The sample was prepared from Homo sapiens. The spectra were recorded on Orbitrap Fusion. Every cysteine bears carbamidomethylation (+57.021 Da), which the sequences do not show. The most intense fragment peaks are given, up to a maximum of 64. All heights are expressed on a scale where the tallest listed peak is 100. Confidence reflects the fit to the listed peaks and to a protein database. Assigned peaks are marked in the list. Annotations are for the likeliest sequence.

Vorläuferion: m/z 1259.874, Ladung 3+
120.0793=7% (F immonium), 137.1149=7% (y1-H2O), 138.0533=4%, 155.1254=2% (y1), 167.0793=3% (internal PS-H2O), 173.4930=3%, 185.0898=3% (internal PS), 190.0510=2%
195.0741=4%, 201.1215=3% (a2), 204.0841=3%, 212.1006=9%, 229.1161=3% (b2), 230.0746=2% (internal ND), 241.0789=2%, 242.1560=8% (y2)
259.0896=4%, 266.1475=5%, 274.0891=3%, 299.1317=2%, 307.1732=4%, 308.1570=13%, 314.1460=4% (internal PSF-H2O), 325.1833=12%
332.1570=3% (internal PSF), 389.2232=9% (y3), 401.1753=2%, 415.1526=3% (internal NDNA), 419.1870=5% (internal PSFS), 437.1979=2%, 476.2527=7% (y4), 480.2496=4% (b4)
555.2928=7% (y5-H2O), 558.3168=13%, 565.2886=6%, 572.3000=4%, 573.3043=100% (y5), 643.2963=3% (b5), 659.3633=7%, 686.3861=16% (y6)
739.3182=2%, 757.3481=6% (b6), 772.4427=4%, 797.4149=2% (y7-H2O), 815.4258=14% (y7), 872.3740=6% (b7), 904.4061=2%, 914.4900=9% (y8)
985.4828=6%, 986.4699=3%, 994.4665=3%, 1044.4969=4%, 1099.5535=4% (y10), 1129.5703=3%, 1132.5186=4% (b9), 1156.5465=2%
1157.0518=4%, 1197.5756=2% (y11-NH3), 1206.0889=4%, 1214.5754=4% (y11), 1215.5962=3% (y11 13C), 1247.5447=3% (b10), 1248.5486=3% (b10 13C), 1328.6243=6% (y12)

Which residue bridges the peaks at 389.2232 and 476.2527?
Peak-to-peak difference 87.0295; matches serine (S), residue mass 87.0320.

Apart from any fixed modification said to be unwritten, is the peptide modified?
Yes, it bears a heavy SILAC label on K3, phosphorylation on S15 and a heavy SILAC label on K33.

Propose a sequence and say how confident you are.
VEK(+8)DYNDLFDGDDMS(ph)NAGDFLNDNAVEIPSFSK(+8) (confidence 99%)

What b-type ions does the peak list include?
b2, b4, b5, b6, b7, b9 and b10.

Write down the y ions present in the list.
y1, y2, y3, y4, y5, y6, y7, y8, y10, y11 and y12.